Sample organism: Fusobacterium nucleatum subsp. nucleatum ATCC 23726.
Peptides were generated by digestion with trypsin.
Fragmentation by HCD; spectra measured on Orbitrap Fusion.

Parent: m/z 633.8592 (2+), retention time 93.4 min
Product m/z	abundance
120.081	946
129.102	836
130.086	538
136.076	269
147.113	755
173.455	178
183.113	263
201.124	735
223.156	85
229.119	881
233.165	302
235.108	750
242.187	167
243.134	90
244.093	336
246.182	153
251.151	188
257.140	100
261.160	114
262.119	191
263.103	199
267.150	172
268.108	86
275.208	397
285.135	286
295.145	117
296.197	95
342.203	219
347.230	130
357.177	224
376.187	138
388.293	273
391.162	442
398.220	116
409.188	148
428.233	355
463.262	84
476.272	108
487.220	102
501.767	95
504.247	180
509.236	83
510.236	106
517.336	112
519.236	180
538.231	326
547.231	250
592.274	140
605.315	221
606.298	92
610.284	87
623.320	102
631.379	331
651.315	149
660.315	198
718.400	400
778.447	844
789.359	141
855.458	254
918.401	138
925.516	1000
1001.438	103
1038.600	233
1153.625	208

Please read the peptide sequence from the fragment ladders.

From precursor m/z 633.8592 and charge 2+, the neutral mass comes to 1265.704 Da.

For the y series, read from the C-terminus and start from water plus a proton (19.018):
y1 147.113: +128.095 = K
y2 275.208: +128.095 = K
y3 388.293: +113.085 = L/I
y4 517.336: +129.043 = E
y5 631.379: +114.043 = N
y6 778.447: +147.068 = F
y7 925.516: +147.069 = F
y8 1038.600: +113.084 = L/I
y9 1153.625: +115.025 = D
Gap from the last y ion to MH+: 113.09 = L/I

b ions read from the N-terminal end; the starting point is a proton (1.007):
b2 229.119: +228.112 = a gap, perhaps D + L/I, or E + V, or M + P
b3 342.203: +113.084 = L/I

Record: peptide LDIFFNELKK, matched; mass 1265.702 Da, calculated. The steps do not tell L from I, so the letters chosen there are not shown by the ladders.

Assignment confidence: 0.99
Peaks accounted for:
ion	m/z
immonium F	120.08
y1-H2O	129.10
y1-NH3	130.09
y1	147.11
a2	201.12
b2	229.12
IF-CO internal	233.17
LK internal	242.19
EL internal	243.13
NE internal	244.09
IF internal	261.16
FN internal	262.12
FF-CO internal	267.15
y2	275.21
FF internal	295.15
b3	342.20
NEL internal	357.18
DIF internal	376.19
y3	388.29
FNE internal	391.16
FFN internal	409.19
y7++	463.26
FNEL internal	504.25
y4	517.34
FFNE internal	538.23
y5	631.38
y6	778.45
y7	925.52
y8	1038.60
y9	1153.63